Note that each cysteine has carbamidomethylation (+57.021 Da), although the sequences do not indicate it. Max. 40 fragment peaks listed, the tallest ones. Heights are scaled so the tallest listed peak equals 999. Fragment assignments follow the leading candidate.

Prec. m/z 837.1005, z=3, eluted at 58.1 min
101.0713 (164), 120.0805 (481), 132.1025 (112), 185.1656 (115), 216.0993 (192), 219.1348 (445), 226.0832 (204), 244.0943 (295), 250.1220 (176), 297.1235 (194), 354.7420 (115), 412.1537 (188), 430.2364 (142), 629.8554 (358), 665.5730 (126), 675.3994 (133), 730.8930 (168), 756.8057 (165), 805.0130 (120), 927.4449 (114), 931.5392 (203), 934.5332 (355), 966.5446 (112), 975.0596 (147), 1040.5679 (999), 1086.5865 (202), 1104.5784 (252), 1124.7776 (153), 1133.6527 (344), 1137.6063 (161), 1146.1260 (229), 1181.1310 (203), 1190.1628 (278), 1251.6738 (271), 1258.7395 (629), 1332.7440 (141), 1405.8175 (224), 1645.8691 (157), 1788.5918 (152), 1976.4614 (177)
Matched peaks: 1040.5679 -> y18(2+); 120.0805 -> F immonium; 219.1348 -> y2; 244.0943 -> b2; 226.0832 -> b2-H2O; 297.1235 -> b3-H2O; 216.0993 -> a2; 101.0713 -> Q immonium; 675.3994 -> PRPPVQ internal; 132.1025 -> y1
ID: ENADPRPPVQFPNLPRIDFSSI
ID confidence: 0.60
Alternative assignments: nothing close

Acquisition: The sample comes from Homo sapiens. For these spectra the fragmentation method was HCD.